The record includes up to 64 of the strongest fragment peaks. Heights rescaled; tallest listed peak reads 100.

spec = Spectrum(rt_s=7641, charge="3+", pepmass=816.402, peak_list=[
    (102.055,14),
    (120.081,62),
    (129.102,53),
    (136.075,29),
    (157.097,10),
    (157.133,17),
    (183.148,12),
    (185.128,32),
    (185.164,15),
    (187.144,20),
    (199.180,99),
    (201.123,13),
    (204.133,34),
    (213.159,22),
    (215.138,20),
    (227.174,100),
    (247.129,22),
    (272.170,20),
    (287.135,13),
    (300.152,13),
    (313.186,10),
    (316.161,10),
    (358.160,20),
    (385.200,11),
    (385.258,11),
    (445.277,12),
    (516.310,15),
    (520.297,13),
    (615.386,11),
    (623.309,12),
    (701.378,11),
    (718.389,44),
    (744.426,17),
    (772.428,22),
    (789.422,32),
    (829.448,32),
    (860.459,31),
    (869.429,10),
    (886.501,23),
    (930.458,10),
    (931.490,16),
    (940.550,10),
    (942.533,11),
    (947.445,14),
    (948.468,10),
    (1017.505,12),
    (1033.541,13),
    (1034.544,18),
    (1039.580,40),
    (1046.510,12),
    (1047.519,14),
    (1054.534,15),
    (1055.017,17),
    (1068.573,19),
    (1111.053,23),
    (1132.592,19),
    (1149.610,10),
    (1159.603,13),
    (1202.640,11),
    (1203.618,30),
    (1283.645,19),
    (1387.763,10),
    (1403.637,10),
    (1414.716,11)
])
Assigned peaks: 272.17 y(2), 385.26 y(3), 718.39 y(6), 789.42 y(7), 860.46 y(8), 931.49 y(9), 1159.60 y(11), 701.38 y(13) 2+, 287.14 b(3), 1403.64 b(13), 300.15 DLA internal, 358.16 LED internal, 102.06 E immonium, 120.08 F immonium
Peptide call: TGQWSTSAQVLEDLAAAGFELPR - 0.90
Mods: none
Molecular formula: C108H167N29O36
Theoretical neutral mass: 2446.2129 Da
Share of listed intensity explained: 23%
Bonds covered: 10 of 22
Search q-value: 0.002
Neutral mass: 2446.184 Da
Looks chimeric with: LLLGEGVEKEETDFAAEVAAAVKG [z=3] - 204.13 y(2), 227.17 b(2), 445.28 y(5), 516.31 y(6), 744.43 y(8), 886.50 y(10)

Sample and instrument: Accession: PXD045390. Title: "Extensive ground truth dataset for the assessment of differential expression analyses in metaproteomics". The sample was digested using trypsin. Recorded with HCD fragmentation (instrument: Orbitrap Exploris 480).